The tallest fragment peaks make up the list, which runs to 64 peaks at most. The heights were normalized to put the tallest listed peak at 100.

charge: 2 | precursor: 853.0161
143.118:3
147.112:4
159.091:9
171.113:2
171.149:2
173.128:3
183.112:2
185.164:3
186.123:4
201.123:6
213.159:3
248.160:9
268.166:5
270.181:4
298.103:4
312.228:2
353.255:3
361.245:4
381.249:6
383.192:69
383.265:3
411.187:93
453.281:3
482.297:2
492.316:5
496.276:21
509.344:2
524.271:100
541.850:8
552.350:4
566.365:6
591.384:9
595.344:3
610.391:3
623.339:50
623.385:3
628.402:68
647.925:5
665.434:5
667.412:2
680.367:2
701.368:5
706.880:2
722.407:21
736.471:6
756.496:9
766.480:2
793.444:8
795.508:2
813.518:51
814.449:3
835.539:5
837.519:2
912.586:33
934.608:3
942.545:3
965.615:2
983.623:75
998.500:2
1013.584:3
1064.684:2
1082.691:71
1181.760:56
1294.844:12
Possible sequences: {"[Gln->pyro-Glu]-QADIIVVAVGKPGLITK": "99%"}
Modifications: cyclisation to pyroglutamate on the N-terminus | Calculated monoisotopic mass: 1704.0186 Da | Explained intensity: 90% | Cleavages seen: 12 of 16 | Protein: Bifunctional methylenetetrahydrofolate dehydrogenase/cyclohydrolase, mitochondrial (Nmdmc, Q04448) | Residues: 217-233 | Precursor neutral mass: 1704.018 Da | Residues the ladder does not order: Q1-D3, P12-L14
Marked peaks:
b5 524.271
b4 411.187
y10 983.623
y11 1082.691
a4 383.192
y6 628.402
y12 1181.760
y8 813.518
b6 623.339
y9 912.586
b7 722.407
a5 496.276
y13 1294.844
y2 248.160
y7 756.496
y12²⁺ 591.384
b8 793.444
y11²⁺ 541.850
internal-PGLI 381.249
y13²⁺ 647.925
y10²⁺ 492.316
internal-PGL 268.166
b3 298.103
internal-VVA 270.181
internal-GK 186.123
y3 361.245
y1 147.112
internal-IV 213.159
y6-H2O 610.391
internal-VA-CO 143.118
internal-IVVA 383.265
a6 595.344
internal-IV-CO 185.164
y10-H2O 965.615
internal-PGLIT 482.297
internal-IVV 312.228
y11-H2O 1064.684
y8-H2O 795.508
internal-VA 171.113

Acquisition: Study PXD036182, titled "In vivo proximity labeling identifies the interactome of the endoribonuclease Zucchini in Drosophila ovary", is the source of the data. The sample originates from Drosophila melanogaster. The sample: material: ovary; genotype: transgenic Zucchini-TurboID; treatment: bait: Zucchini-TurboID; extract: streptavidin-enriched biotinylated peptides. Peptides were generated by digestion with trypsin. Setup: Orbitrap Eclipse, HCD.